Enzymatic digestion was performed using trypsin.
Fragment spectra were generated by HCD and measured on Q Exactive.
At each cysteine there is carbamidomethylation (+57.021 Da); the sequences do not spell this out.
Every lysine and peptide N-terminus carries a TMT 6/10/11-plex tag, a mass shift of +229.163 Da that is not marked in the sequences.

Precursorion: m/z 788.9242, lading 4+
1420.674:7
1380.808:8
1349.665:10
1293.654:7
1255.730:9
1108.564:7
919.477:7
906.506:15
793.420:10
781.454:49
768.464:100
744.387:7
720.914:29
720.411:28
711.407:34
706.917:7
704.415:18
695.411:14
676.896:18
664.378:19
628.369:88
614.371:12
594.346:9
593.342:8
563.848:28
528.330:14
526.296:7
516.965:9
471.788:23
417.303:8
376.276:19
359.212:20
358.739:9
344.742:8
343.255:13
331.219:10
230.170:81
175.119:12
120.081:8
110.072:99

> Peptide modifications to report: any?
Modifications to report: none.

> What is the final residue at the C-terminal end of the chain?
Arginine (R)

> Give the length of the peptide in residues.
25 residues long.

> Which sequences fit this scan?
EKPELAEPSHLNGPSSDLEAAFLSR
Posterior probability: 0.99
Alternative assignments: none in contention

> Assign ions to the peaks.
imm(H) 110.072, b7^2+ 628.369, cleaved tag 230.170, b9-H2O^2+ 711.407, b9^2+ M+1 720.914, b9^2+ 720.411, b6^2+ 563.848, b4^2+ 471.788, b1 359.212, y6 664.378, b8^2+ 676.896, y8 906.506, b5^2+ 528.330, y1 175.119, a1 331.219, y13 1349.665, y7 793.420, b2^2+ 358.739, b7 1255.730, y5 593.342, imm(F) 120.081, y10 1108.564, b10^3+ 526.296

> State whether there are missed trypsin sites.
None were missed.

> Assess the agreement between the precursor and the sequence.
The computed m/z is 788.9212; the error is therefore +3.9 ppm.

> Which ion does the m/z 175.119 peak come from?
Ion y1 is the peak at m/z 175.119: the last residue (R), charge 1+.